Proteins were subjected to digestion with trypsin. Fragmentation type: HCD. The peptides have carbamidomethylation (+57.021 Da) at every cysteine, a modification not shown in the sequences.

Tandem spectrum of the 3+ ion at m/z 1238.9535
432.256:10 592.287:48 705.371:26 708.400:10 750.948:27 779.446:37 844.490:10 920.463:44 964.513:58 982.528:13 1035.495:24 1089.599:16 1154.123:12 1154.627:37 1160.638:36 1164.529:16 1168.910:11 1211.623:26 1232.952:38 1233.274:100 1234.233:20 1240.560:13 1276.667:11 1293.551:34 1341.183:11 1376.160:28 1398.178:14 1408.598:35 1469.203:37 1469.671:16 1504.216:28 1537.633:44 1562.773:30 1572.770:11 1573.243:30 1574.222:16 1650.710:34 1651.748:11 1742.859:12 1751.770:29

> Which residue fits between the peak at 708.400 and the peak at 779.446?
The residue mass of alanine (A) is 71.037, which matches the gap of 71.046.

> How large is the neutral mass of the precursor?
From (m/z − 1.00728) × 3 we get 3713.839 Da.

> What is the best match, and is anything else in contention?
VLSGTIHAGQPVKVLGENYTLEDEEDSQICTVGR
Conf.: 99%

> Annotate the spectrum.
y(4) = 432.256; y(5) = 592.287; y(6) = 705.371; b(7) = 708.400; b(15)++ = 750.948; b(8) = 779.446; y(8) = 920.463; b(10) = 964.513; b(19)++ = 982.528; y(9) = 1035.495; b(21)++ = 1089.599; b(22)++ = 1154.123; b(12) = 1160.638; y(10) = 1164.529; b(23)++ = 1211.623; precursor-H2O+++ = 1232.952; precursor-NH3+++ = 1233.274; y(11) = 1293.551; y(24)++ = 1376.160; b(26)++ = 1398.178; y(12) = 1408.598; y(27)++ = 1504.216; y(13) = 1537.633; y(28)++ = 1572.770; y(14) = 1650.710; y(32)-H2O++ = 1742.859; y(15) = 1751.770

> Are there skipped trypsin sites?
1 missed, following K13.